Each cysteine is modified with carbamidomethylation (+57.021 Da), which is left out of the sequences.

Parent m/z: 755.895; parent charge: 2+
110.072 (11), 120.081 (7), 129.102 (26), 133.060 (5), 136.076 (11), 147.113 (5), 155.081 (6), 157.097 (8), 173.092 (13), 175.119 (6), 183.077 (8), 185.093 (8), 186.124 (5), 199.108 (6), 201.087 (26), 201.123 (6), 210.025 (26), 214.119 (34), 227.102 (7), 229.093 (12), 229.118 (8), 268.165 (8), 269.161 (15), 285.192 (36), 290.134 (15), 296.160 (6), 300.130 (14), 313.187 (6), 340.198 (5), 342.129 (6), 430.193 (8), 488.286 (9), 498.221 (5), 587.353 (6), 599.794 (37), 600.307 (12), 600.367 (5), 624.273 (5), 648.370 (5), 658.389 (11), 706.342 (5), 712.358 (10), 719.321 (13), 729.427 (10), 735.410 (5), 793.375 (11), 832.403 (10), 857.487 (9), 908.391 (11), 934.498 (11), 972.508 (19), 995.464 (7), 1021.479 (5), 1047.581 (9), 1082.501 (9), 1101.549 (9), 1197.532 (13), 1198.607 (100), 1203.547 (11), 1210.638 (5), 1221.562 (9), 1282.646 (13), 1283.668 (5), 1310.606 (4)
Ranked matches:
1) VGGVPEDQAAVALER, probability 0.99
PTMs: none | Source protein: Agrin (AGRN, O00468) | Protein positions: 1495-1509 | Residues the ladder does not order: V1-G2, A12-E14
Annotation: a2 129.102; b2 157.097; y1 175.119; a3 186.124; b3 214.119; a4 285.192; b4 313.187; int. PED 342.129; y4 488.286; y5 587.353; y6 658.389; y7 729.427; y8 857.487; y9 972.508; y10 1101.549; y11 1198.607

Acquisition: The sample was sourced from Homo sapiens. The sample: material: lung tissue; clinical group: lung adenocarcinoma tumor; method: nanoLC-MS/MS, Q Exactive Plus, data-dependent, label-free. Fragmentation = HCD.